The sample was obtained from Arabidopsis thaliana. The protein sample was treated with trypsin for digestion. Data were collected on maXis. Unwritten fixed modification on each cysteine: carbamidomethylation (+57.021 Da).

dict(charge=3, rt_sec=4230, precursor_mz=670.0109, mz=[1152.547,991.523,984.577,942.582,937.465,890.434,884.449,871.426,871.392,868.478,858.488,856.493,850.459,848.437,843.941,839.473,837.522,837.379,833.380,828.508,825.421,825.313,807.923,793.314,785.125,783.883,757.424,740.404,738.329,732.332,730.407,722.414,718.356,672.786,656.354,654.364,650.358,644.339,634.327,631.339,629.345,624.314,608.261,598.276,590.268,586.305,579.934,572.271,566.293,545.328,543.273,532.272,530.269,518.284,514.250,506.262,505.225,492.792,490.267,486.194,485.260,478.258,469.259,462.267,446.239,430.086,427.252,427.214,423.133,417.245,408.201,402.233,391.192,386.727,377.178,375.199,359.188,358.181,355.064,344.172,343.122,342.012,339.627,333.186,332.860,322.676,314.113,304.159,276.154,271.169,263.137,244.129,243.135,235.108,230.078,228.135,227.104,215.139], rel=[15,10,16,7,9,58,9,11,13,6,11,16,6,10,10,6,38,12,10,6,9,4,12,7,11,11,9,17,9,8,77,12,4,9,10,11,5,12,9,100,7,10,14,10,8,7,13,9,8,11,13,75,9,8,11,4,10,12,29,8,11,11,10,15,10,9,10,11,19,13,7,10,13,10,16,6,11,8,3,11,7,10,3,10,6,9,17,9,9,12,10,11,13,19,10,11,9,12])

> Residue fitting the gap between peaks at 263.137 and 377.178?
Spacing 114.041 -> asparagine (N), residue mass 114.043.

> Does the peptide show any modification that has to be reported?
No, none.

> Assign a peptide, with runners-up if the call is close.
YVNLGPIVDFCVVDLER, very strong

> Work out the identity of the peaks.
y2 (304.16), y3 (417.25), y4 (532.27), y5 (631.34), y6 (730.41), y7 (890.43), y9 (1152.55), b2 (263.14), b3 (377.18), b4 (490.27), b6 (644.34), b7 (757.42), b8 (856.49), y14-NH3(2+) (807.92), b5-NH3 (530.27), b7-NH3 (740.40), b8-NH3 (839.47), a4 (462.27), internal DFC (423.13), internal VVDL (427.25), internal PIVDFC (732.33)

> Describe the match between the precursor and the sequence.
The computed m/z is 670.0118; the error is therefore -1.3 ppm.

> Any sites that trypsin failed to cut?
No.

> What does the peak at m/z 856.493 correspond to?
Ion b8 is the peak at m/z 856.493: the first 8 residues (YVNLGPIV), charge 1+.